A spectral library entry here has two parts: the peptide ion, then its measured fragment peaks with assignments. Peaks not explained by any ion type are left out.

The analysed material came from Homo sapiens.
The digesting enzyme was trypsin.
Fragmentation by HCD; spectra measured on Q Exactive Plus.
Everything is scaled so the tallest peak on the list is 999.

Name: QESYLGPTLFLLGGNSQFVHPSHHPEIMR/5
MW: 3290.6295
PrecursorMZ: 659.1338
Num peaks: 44
101.071 56 a1
110.071 288 imm H
120.081 999 imm F
136.076 162 imm Y
171.112 88 internal LG
175.119 129 y1
187.144 58 internal TL-CO
199.180 181 internal LL-CO
215.139 62 internal TL
219.149 354 internal FV-CO
227.175 66 internal LL
228.134 56 internal LGG
233.165 249 internal LF-CO
235.120 66 internal HP
247.144 338 internal FV
261.159 177 internal LF
316.125 59 internal GGNS
323.173 80 y5^2
384.202 73 internal FVH
391.702 60 y6^2
419.242 55 y3
552.274 283 y9^2
611.797 75 y10-H2O^2
620.802 142 y10^2
621.299 174 y10^2 iso1
643.975 143 y17^3
644.307 217 y17^3 iso1
645.339 485 y5
670.336 97 y11^2
681.670 95 y18^3
743.871 157 y12^2
782.397 117 y6
799.386 105 y13-NH3^2
851.415 104 y14^2
858.397 158 b8-H2O
876.403 93 b8
965.459 213 y17^2
971.479 94 b9-H2O
989.491 110 b9
1006.483 54 y8
1022.006 59 y18^2
1022.509 87 y18^2 iso1
1103.541 264 y9
1136.561 68 b10
Est. probability: 99%